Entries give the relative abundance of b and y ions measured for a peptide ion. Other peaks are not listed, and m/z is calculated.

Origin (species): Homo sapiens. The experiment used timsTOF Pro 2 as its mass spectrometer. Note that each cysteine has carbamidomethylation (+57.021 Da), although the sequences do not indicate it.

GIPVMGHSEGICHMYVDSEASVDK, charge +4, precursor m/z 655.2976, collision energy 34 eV
#1 add_peak(262.1397, 65) y2
#2 add_peak(268.1656, 58) b3
#3 add_peak(361.2082, 24) y3
#4 add_peak(368.1796, 81) y7++
#5 add_peak(448.2402, 41) y4
#6 add_peak(519.2773, 34) y5
#7 add_peak(648.3199, 41) y6
#8 add_peak(690.8087, 40) y12++
#9 add_peak(692.3549, 7) b7
#10 add_peak(735.3519, 100) y7
#11 add_peak(850.3788, 35) y8
#12 add_peak(855.8767, 61) y15++
#13 add_peak(908.4294, 21) b9
#14 add_peak(920.3980, 19) y16++
#15 add_peak(949.4473, 67) y9
#16 add_peak(1032.4435, 75) y18++
#17 add_peak(1060.9542, 75) y19++
#18 add_peak(1085.9713, 31) b20++
#19 add_peak(1112.5106, 57) y10
#20 add_peak(1126.4745, 21) y20++
#21 add_peak(1176.0087, 55) y21++
#22 add_peak(1243.5511, 15) y11

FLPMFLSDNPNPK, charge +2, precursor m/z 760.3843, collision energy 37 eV
#1 add_peak(244.1656, 65) y2
#2 add_peak(358.2085, 37) y3
#3 add_peak(455.2613, 33) y4
#4 add_peak(489.2530, 100) b4
#5 add_peak(569.3042, 67) y5
#6 add_peak(636.3214, 32) b5
#7 add_peak(684.3311, 31) y6
#8 add_peak(749.4055, 7) b6
#9 add_peak(771.3632, 67) y7
#10 add_peak(836.4375, 38) b7
#11 add_peak(884.4472, 73) y8
#12 add_peak(951.4645, 56) b8
#13 add_peak(1031.5156, 72) y9
#14 add_peak(1162.5562, 42) y10
#15 add_peak(1162.5602, 47) b10
#16 add_peak(1259.6089, 42) y11

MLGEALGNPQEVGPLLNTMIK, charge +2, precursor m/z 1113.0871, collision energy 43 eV
#1 add_peak(502.2330, 63) b5
#2 add_peak(606.3279, 61) y5
#3 add_peak(615.3171, 57) b6
#4 add_peak(672.3385, 59) b7
#5 add_peak(786.3815, 43) b8
#6 add_peak(929.5488, 38) y8
#7 add_peak(986.5703, 100) y9
#8 add_peak(1214.6813, 46) y11
#9 add_peak(1239.6038, 37) b12
#10 add_peak(1439.7927, 53) y13
#11 add_peak(1553.8356, 34) y14

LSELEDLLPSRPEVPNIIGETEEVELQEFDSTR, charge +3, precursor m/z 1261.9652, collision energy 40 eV
#1 add_peak(363.1987, 75) y3
#2 add_peak(478.2256, 64) y4
#3 add_peak(625.2940, 29) y5
#4 add_peak(687.3196, 72) b6
#5 add_peak(754.3366, 36) y6
#6 add_peak(882.3952, 54) y7
#7 add_peak(913.4877, 92) b8
#8 add_peak(941.4393, 100) y16++
#9 add_peak(952.0122, 92) b17++
#10 add_peak(995.4792, 41) y8
#11 add_peak(1008.5542, 55) b18++
#12 add_peak(1037.0649, 96) b19++
#13 add_peak(1101.5863, 71) b20++
#14 add_peak(1103.5292, 65) y19++
#15 add_peak(1124.5219, 73) y9
#16 add_peak(1153.0634, 11) y20++
#17 add_peak(1266.1111, 83) y22++
#18 add_peak(1281.1527, 28) b23++
#19 add_peak(1330.6869, 23) b24++
#20 add_peak(1352.6328, 61) y11
#21 add_peak(1387.6776, 72) y24++
#22 add_peak(1395.2083, 73) b25++
#23 add_peak(1436.2040, 73) y25++
#24 add_peak(1451.7502, 80) b26++
#25 add_peak(1580.3008, 72) b28++

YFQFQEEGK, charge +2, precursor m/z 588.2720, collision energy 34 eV
#1 add_peak(311.1390, 12) b2
#2 add_peak(333.1768, 22) y3
#3 add_peak(439.1976, 14) b3
#4 add_peak(462.2195, 12) y4
#5 add_peak(586.2660, 7) b4
#6 add_peak(590.2780, 26) y5
#7 add_peak(737.3464, 100) y6
#8 add_peak(843.3672, 14) b6
#9 add_peak(865.4050, 47) y7
#10 add_peak(1012.4734, 13) y8

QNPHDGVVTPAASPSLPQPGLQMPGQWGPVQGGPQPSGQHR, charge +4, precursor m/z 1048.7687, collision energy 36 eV
#1 add_peak(558.7753, 26) b11++
#2 add_peak(637.8098, 7) b13++
#3 add_peak(729.8522, 41) b15++
#4 add_peak(786.3943, 64) b16++
#5 add_peak(847.4057, 56) b8
#6 add_peak(935.4588, 100) y18++
#7 add_peak(948.4534, 32) b9
#8 add_peak(1045.5061, 79) b10
#9 add_peak(1262.6167, 25) y24++
#10 add_peak(1311.1432, 52) y25++

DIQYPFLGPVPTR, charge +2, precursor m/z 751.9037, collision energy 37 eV
#1 add_peak(229.1183, 43) b2
#2 add_peak(357.1768, 72) b3
#3 add_peak(373.2194, 34) y3
#4 add_peak(520.2402, 22) b4
#5 add_peak(569.3406, 46) y5
#6 add_peak(617.2930, 27) b5
#7 add_peak(626.3621, 24) y6
#8 add_peak(739.4461, 27) y7
#9 add_peak(764.3614, 46) b6
#10 add_peak(877.4454, 18) b7
#11 add_peak(886.5145, 27) y8
#12 add_peak(934.4669, 25) b8
#13 add_peak(983.5673, 100) y9
#14 add_peak(1146.6306, 25) y10
#15 add_peak(1274.6892, 17) y11

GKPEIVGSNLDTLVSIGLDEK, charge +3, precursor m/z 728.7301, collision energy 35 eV
#1 add_peak(276.1554, 33) y2
#2 add_peak(381.2056, 37) y7++
#3 add_peak(391.1823, 35) y3
#4 add_peak(430.7398, 72) y8++
#5 add_peak(498.2797, 26) b10++
#6 add_peak(504.2664, 38) y4
#7 add_peak(525.3031, 14) b5
#8 add_peak(555.7931, 21) b11++
#9 add_peak(561.2878, 65) y5
#10 add_peak(606.3170, 37) b12++
#11 add_peak(624.3715, 37) b6
#12 add_peak(662.8590, 21) b13++
#13 add_peak(674.3719, 21) y6
#14 add_peak(681.3930, 25) b7
#15 add_peak(712.3932, 27) b14++
#16 add_peak(755.9092, 35) b15++
#17 add_peak(761.4039, 100) y7
#18 add_peak(768.4250, 13) b8
#19 add_peak(860.4724, 45) y8
#20 add_peak(882.4680, 7) b9
#21 add_peak(973.5565, 21) y9
#22 add_peak(995.5520, 7) b10
#23 add_peak(1074.6041, 15) y10
#24 add_peak(1110.5790, 17) b11
#25 add_peak(1189.6311, 11) y11
#26 add_peak(1211.6266, 19) b12
#27 add_peak(1324.7107, 13) b13

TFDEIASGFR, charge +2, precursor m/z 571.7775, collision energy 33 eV
#1 add_peak(249.1234, 30) b2
#2 add_peak(364.1503, 22) b3
#3 add_peak(379.2088, 16) y3
#4 add_peak(466.2408, 46) y4
#5 add_peak(493.1929, 25) b4
#6 add_peak(537.2780, 100) y5
#7 add_peak(606.2770, 12) b5
#8 add_peak(650.3621, 36) y6
#9 add_peak(779.4046, 60) y7
#10 add_peak(894.4316, 39) y8
#11 add_peak(1041.5000, 13) y9

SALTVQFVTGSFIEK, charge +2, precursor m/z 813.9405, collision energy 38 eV
#1 add_peak(373.2082, 63) b4
#2 add_peak(536.3079, 51) y4
#3 add_peak(600.3351, 53) b6
#4 add_peak(680.3614, 58) y6
#5 add_peak(747.4036, 96) b7
#6 add_peak(781.4091, 64) y7
#7 add_peak(880.4775, 63) y8
#8 add_peak(1027.5459, 100) y9
#9 add_peak(1155.6045, 56) y10
#10 add_peak(1238.6416, 47) b12
#11 add_peak(1254.6729, 40) y11

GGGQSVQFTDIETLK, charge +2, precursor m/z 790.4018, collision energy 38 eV
#1 add_peak(260.1969, 67) y2
#2 add_peak(361.2445, 94) y3
#3 add_peak(387.1623, 30) b5
#4 add_peak(486.2307, 46) b6
#5 add_peak(490.2871, 100) y4
#6 add_peak(603.3712, 72) y5
#7 add_peak(614.2892, 36) b7
#8 add_peak(718.3981, 39) y6
#9 add_peak(761.3577, 50) b8
#10 add_peak(819.4458, 86) y7
#11 add_peak(966.5142, 61) y8
#12 add_peak(977.4323, 84) b10
#13 add_peak(1090.5164, 39) b11
#14 add_peak(1094.5729, 62) y9
#15 add_peak(1193.6412, 51) y10
#16 add_peak(1219.5590, 40) b12
#17 add_peak(1280.6732, 34) y11

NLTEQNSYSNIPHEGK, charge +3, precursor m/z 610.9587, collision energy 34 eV
#1 add_peak(333.1768, 34) y3
#2 add_peak(441.2274, 26) y8++
#3 add_peak(470.2358, 10) y4
#4 add_peak(522.7591, 26) y9++
#5 add_peak(567.2885, 100) y5
#6 add_peak(586.2831, 10) b5
#7 add_peak(680.3726, 26) y6
#8 add_peak(687.3259, 27) y12++
#9 add_peak(700.3260, 11) b6
#10 add_peak(787.3581, 4) b7
#11 add_peak(794.4155, 27) y7
#12 add_peak(881.4476, 70) y8
#13 add_peak(1044.5109, 17) y9
#14 add_peak(1131.5430, 34) y10
#15 add_peak(1151.4963, 9) b10
#16 add_peak(1245.5858, 19) y11

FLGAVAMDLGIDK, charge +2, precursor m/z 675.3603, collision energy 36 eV
#1 add_peak(261.1598, 44) b2
#2 add_peak(262.1397, 34) y2
#3 add_peak(318.1812, 79) b3
#4 add_peak(389.2183, 56) b4
#5 add_peak(432.2453, 38) y4
#6 add_peak(488.2867, 12) b5
#7 add_peak(545.3293, 42) y5
#8 add_peak(660.3563, 52) y6
#9 add_peak(791.3968, 79) y7
#10 add_peak(805.3913, 25) b8
#11 add_peak(862.4339, 93) y8
#12 add_peak(961.5023, 22) y9
#13 add_peak(1032.5394, 39) y10
#14 add_peak(1089.5609, 100) y11
#15 add_peak(1202.6449, 17) y12
#16 add_peak(1203.6078, 32) b12

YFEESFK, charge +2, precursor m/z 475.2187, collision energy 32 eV
#1 add_peak(294.1812, 84) y2
#2 add_peak(381.2133, 100) y3
#3 add_peak(510.2558, 66) y4
#4 add_peak(639.2985, 19) y5
#5 add_peak(786.3668, 59) y6